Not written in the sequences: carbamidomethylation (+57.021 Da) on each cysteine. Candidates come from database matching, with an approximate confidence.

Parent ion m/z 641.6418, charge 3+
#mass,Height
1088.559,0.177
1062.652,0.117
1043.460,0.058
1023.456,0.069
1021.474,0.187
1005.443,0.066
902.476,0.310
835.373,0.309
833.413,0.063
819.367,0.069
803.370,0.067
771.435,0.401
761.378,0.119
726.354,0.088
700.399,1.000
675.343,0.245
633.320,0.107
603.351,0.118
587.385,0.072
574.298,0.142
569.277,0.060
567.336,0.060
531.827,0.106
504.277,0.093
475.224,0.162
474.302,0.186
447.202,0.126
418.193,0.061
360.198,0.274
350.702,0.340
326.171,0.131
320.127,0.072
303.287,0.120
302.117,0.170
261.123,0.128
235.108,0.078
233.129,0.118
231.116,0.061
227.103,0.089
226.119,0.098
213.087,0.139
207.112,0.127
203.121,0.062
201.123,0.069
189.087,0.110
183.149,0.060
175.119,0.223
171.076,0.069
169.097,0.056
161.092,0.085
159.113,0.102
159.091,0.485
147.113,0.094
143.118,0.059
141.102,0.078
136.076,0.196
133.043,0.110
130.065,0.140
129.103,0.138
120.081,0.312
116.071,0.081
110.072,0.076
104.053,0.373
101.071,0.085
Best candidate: FSPDLWGVSVCTVDGQR
How sure: 99%
Molecular formula: C84H127N23O27S
Calculated mass: 1921.8992 Da
Backbone bonds with an ion: 9 of 16
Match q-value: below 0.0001
Protein match: Glutaminase kidney isoform, mitochondrial (GLS, O94925)
Protein positions: 256-272
Species: Homo sapiens
Annotation: W immonium 159.091, F immonium 120.081, y7 835.373, y3 360.198, y6 675.343, y1 175.119, y9 1021.474, b10 1088.559, y4 475.224, y5 574.298, int. PDL 326.171, a2 207.112, C(cam) immonium 133.043, Q immonium 101.071, b2 235.108, b7 803.370, y7++ 418.193
Apparently also in the isolation window: STMVGTPYWMAPEVVTR, 3+, precursor 642.32. Ions: b2 189.087, b3 320.127, y4 474.302, y5 603.351, y6 700.399, y7 771.435, y8 902.476, b9 1023.456

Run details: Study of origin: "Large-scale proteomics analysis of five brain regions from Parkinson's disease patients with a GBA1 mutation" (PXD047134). Source species: Homo sapiens. The sample: material: brain tissue; clinical group: control. The digesting enzyme was trypsin. Spectra from Q Exactive HF, fragmentation method HCD.